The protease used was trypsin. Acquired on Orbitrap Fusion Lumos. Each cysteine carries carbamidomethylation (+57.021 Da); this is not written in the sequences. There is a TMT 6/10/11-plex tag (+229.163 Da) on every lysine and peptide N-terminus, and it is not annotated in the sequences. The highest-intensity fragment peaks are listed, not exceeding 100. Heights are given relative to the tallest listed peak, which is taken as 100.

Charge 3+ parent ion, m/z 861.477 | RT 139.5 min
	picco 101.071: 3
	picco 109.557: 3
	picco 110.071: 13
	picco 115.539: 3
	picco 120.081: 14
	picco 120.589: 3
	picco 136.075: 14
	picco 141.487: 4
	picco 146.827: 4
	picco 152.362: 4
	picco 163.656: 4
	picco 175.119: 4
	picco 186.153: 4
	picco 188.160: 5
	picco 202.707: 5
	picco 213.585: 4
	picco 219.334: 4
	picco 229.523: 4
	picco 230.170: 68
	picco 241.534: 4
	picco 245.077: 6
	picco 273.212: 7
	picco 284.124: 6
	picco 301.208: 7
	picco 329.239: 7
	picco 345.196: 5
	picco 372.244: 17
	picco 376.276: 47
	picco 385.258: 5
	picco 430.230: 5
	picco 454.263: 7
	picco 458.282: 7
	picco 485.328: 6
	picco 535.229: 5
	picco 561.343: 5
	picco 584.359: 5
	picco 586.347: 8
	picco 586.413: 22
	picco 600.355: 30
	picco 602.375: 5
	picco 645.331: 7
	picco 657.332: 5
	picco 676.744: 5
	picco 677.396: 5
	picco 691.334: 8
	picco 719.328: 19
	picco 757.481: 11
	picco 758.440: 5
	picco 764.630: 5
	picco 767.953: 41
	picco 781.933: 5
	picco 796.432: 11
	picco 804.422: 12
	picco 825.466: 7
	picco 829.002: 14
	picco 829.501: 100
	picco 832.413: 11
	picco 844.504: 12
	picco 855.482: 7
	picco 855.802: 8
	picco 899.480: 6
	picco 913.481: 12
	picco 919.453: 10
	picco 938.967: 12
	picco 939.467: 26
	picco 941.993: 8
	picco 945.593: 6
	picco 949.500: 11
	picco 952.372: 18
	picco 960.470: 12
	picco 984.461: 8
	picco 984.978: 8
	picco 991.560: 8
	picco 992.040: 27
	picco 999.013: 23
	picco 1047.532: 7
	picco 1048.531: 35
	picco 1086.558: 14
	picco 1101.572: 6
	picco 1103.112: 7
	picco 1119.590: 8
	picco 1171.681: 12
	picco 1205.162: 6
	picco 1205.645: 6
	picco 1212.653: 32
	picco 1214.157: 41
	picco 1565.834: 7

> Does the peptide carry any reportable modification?
Modifications to report: none.

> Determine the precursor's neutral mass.
With 1.00728 as the proton mass, (m/z − 1.00728) × 3 = 2581.409 Da.

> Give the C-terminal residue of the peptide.
K, that is, lysine.

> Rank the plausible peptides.
AAIDWFDGKEFSGNPIK
Match probability: 99%

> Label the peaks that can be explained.
376.276 y1; 586.413 y3; 757.481 y5; 844.504 y6; 767.953 y10^2; 825.466 y11^2; 992.040 y13^2; 301.208 b1; 372.244 b2; 485.328 b3; 600.355 b4; 1048.531 b7; 796.432 b10^2; 913.481 b12^2; 941.993 b13^2; 999.013 b14^2; 1047.532 b15^2; 273.212 a1; 855.482 parent-H2O^3; 855.802 parent-NH3^3; 120.081 F immonium; 230.170 cleaved tag

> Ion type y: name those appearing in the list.
y1, y3, y5, y6, y10, y11 and y13.